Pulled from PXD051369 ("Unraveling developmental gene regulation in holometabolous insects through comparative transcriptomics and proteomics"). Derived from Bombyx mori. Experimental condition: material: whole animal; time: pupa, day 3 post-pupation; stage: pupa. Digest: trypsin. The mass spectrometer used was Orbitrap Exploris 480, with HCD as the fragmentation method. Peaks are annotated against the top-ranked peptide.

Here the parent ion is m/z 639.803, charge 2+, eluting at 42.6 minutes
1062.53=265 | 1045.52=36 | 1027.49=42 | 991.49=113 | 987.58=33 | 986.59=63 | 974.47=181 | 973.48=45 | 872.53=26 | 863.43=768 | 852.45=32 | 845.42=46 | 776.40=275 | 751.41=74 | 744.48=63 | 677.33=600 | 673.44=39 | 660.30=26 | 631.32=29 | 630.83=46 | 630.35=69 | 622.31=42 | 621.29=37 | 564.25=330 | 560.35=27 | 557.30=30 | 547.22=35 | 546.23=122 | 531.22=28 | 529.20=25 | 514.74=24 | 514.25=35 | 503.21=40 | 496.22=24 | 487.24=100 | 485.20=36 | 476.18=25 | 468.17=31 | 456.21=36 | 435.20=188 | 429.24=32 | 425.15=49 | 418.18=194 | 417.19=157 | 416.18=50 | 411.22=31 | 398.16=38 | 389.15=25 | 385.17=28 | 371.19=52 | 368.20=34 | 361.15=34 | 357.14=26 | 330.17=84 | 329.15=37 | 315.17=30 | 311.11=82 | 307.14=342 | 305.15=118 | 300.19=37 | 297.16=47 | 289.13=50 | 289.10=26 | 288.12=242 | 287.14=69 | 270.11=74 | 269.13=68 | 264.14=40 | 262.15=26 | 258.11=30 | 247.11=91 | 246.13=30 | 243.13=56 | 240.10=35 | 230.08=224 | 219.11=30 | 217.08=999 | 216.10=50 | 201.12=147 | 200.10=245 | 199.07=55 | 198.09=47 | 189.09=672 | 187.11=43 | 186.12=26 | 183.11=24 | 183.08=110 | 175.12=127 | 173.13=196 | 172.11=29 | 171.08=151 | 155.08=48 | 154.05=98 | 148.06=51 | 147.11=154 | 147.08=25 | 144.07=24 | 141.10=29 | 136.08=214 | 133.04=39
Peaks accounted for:
y1	147.11
y2	307.14
y3	435.20
y4	564.25
y5	677.33
y6	776.40
y7	863.43
y8	991.49
y9	1062.53
b2	217.08
b3	288.12
b4	416.18
b5	503.21
y2-H2O	289.13
y3-H2O	417.19
y3-NH3	418.18
y4-H2O	546.23
y4-NH3	547.22
y5-NH3	660.30
y5-H2O²⁺	330.17
y7-H2O	845.42
y8-H2O	973.48
y8-NH3	974.47
y8-H2O²⁺	487.24
b2-H2O	199.07
b3-H2O	270.11
b4-H2O	398.16
b5-H2O	485.20
a2	189.09
AQ-CO internal	172.11
SV internal	187.11
QS-H2O internal	198.09
AQ internal	200.10
QS internal	216.10
EQ-H2O internal	240.10
LE internal	243.13
EQ internal	258.11
AQS-H2O internal	269.13
AQS internal	287.14
QC(cam) internal	289.10
QSV-H2O internal	297.16
SVL internal	300.19
QSV internal	315.17
EAQ internal	329.15
LEQ internal	371.19
SVLE internal	429.24
LEQC(cam) internal	531.22
C(cam) immonium	133.04
Interpretation: SEAQSVLEQC(cam)K 99%
Calculated mass: 1277.5922 Da
Share of listed intensity explained: 71%
Cleavages seen: 9 of 10
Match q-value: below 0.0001
Observed mass: 1277.591 Da
Order not fixed by the main ion series: S1-E2